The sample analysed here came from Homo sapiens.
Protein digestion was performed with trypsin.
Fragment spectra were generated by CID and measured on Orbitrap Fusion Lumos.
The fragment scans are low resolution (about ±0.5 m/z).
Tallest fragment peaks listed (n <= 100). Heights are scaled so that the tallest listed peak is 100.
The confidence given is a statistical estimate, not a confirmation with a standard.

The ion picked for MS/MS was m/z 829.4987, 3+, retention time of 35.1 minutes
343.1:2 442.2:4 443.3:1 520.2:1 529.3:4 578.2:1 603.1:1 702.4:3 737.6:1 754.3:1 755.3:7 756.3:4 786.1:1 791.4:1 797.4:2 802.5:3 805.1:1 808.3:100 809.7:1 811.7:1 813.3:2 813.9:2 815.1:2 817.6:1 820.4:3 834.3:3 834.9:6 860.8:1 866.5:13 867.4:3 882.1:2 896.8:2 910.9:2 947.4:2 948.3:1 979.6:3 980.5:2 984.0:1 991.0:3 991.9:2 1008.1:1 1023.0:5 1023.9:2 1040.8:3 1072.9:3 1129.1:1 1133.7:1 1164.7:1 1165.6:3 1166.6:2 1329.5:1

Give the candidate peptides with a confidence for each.
1. (tmt)-LVSPEPPPK(tmt)GFLVM(ox)GSK(tmt) (99%)

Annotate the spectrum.
b_1 at 343.1, b_2 at 442.2, b_2 isotope at 443.3, b_3 at 529.3, b_9++ at 702.4, b_5 at 755.3, b_5 isotope at 756.3, b_6-H2O at 834.3, y_12++ at 866.5, y_14++ at 979.6, y_15++ at 1023.0, y_16++ at 1072.9

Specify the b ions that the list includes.
b1, b2, b3, b5 and b9.

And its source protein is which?
Band 4.1-like protein 1 (EPB41L1, Q9H4G0), residues 376 to 392.